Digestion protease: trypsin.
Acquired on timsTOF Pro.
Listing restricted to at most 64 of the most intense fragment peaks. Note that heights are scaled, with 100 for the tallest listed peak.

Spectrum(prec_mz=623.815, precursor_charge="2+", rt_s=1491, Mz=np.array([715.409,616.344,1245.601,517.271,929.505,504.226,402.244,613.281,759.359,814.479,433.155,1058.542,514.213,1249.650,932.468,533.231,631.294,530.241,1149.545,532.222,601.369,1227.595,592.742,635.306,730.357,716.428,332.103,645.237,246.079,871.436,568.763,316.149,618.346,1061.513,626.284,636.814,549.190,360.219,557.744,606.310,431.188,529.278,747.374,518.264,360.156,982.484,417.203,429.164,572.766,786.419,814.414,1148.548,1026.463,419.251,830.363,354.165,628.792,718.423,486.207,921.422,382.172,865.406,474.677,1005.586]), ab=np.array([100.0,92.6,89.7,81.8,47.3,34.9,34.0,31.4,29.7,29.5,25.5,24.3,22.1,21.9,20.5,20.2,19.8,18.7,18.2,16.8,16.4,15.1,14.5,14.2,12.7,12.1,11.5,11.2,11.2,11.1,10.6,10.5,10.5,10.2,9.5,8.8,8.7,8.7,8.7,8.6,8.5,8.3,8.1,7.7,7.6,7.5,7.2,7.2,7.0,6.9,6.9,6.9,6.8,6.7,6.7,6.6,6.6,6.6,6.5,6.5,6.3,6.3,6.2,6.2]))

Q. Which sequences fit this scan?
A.
  TSEDVVVN(deam)AVGR [99%]

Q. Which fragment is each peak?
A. y7 at 715.409, y6 at 616.344, y5 at 517.271, y9 at 929.505, a5 at 504.226, y4 at 402.244, b6-H2O at 613.281, y8 at 814.479, b4 at 433.155, y10 at 1058.542, b5-H2O at 514.213, b6 at 631.294, b5 at 532.222, b7 at 730.357

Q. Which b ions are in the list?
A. b4, b5, b6 and b7.

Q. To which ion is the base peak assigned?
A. Ion: y7. m/z: 715.409. Corresponds to the last 7 residues (VVNAVGR), charge 1+.

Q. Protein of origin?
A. UDP-galactopyranose mutase (CCNA_00465, A0A0H3C4Q9), residues 137 to 148.

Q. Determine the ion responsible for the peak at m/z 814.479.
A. Peak at m/z 814.479, assigned y8: the last 8 residues (VVVNAVGR), charge 1+.